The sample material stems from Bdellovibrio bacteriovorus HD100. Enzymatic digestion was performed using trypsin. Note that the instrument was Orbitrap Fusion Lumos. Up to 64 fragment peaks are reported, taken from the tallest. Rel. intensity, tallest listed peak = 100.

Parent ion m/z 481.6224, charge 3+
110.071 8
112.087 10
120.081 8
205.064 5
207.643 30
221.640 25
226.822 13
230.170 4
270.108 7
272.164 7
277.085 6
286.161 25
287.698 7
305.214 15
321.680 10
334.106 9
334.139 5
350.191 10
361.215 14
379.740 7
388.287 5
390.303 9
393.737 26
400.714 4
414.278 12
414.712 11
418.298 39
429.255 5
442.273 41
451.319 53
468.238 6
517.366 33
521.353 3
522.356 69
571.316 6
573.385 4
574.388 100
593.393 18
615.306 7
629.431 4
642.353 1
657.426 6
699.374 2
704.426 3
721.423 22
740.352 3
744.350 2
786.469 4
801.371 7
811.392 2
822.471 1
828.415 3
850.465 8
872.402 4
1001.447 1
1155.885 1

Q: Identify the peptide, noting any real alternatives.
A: [TMTpro]-LVGM[Oxidation]EAAK[TMTpro]
Confidence: very strong

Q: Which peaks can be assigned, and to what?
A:
  205.06 GM[Oxidation] internal
  277.09 M[Oxidation]E internal
  305.21 tag ion
  334.11 GM[Oxidation]E internal
  390.30 a1
  418.30 b1
  451.32 y1
  517.37 b2
  522.36 y2
  574.39 b3
  593.39 y3
  657.43 b4-CH4SO
  704.43 y4-H2O
  721.42 b4
  786.47 b5-CH4SO
  822.47 a5
  850.47 b5

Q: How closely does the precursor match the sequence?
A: The theoretical m/z is 481.6226, which gives an error of -0.4 ppm.

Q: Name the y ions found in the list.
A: y1, y2 and y3.

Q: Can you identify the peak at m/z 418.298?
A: m/z 418.298 is b1: the first residue (L), charge 1+.